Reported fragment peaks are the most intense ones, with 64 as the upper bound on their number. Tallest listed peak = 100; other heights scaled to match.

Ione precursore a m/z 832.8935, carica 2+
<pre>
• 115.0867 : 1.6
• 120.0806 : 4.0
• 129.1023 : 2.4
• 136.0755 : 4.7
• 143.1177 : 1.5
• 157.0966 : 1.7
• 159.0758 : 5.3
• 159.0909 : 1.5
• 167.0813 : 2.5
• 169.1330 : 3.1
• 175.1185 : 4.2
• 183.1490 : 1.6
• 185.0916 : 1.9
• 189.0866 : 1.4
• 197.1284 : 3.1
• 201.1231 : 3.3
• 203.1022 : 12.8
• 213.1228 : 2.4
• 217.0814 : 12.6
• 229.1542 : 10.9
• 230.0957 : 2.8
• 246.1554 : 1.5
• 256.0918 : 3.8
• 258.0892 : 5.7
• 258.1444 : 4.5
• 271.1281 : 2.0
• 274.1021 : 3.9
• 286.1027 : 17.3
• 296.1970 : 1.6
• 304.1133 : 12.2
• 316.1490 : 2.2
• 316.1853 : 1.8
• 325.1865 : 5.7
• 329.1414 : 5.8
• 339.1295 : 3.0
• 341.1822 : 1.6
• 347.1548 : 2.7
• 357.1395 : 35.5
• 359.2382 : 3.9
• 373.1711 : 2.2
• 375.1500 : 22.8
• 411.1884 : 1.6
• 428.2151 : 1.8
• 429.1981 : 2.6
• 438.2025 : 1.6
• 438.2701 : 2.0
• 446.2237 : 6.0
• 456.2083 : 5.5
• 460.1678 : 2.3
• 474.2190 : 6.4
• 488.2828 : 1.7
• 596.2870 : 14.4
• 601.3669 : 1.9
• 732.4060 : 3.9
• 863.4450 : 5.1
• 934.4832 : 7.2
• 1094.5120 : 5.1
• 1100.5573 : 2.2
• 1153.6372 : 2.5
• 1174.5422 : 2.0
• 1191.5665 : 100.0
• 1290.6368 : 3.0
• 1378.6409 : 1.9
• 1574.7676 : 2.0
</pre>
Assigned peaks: 175.12 -> y1, 246.16 -> y2, 359.24 -> y3, 488.28 -> y4, 601.37 -> y5, 732.41 -> y6, 863.45 -> y7, 934.48 -> y8, 1094.51 -> y9, 1191.57 -> y10, 596.29 -> y10(2+), 1290.64 -> y11, 217.08 -> b2, 304.11 -> b3, 375.15 -> b4, 474.22 -> b5, 1174.54 -> y10-17, 286.10 -> b3-18, 357.14 -> b4-18, 456.21 -> b5-18, 189.09 -> a2, 347.15 -> a4, 446.22 -> a5, 159.08 -> int(SA), 169.13 -> int(VP-28), 197.13 -> int(VP), 230.10 -> int(PC(cam)-28), 256.09 -> int(DSA-18), 258.09 -> int(PC(cam)), 258.14 -> int(SAV), 274.10 -> int(DSA), 373.17 -> int(DSAV), 460.17 -> int(PC(cam)AM)
Hits:
- TDSAVPC(cam)AMMLELAR - high
Elemental formula: C68H117N19O23S3 | Calculated mass: 1663.7732 Da | Mass error: -0.4 ppm | Bond coverage: 13 of 14 | Protein: Glutaminyl-peptide cyclotransferase (QPCT, Q16769) | Position in protein: 158-172 | Species: Homo sapiens | Observed mass: 1663.772 Da | Order taken from the database: T1-D2

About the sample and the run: Derived from Homo sapiens. Experimental condition: material: urine; clinical group: healthy; extract: protein fraction (ultrafiltration retentate, digested); fraction: fraction 3-5; method: LC-MS/MS, Q Exactive. The technique used to fragment the peptides was HCD.